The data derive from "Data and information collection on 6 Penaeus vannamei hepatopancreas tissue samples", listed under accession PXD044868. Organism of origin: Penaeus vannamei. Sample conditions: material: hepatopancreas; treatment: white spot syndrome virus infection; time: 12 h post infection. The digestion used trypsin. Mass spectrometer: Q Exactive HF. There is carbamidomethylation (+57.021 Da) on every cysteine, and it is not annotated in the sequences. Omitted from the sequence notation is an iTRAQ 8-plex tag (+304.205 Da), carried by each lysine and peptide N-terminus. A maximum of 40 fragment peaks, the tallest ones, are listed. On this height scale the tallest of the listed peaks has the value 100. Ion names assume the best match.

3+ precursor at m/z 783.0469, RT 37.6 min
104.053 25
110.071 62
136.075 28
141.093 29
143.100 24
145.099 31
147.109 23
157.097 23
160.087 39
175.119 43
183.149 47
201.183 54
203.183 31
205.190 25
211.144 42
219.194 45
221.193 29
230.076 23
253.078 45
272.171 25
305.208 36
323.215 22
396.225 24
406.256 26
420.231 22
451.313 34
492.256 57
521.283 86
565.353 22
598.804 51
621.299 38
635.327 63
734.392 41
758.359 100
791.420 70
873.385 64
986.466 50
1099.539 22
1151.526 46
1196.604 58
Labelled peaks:
mz,ion
175.119,y1 +R
272.171,y2 +P
492.256,y4 +GY
621.299,y5 +E
758.359,y6 +H
873.385,y7 +D
986.466,y8 +I
1099.539,y9 +L
1196.604,y10 +P
598.804,y10^2
406.256,b1 +T
521.283,b2 +N[Deamidated]
635.327,b3 +N
734.392,b4 +V
791.420,b5 +G
1151.526,b8 +MND
157.097,internal VG
183.149,internal PL-CO
211.144,internal PL
230.076,internal N[Deamidated]N
104.053,imm(M)
110.071,imm(H)
136.075,imm(Y)
Match: TN[Deamidated]NVGMNDPLIDHEGYPR - fairly confident
Modifications: deamidation on N2
Chemical formula: C93[13C]7H155N28[15N]O34S
Calculated mass: 2346.1217 Da
Mass error: -1.2 ppm
Intensity explained: 67%
Protein match: 26S proteasome non-ATPase regulatory subunit 9 (C7M84_003336, A0A3R7SVY6)
Protein positions: 31-48
Observed mass: 2346.119 Da
Residues whose order the peaks leave open: M6-D8, G15-Y16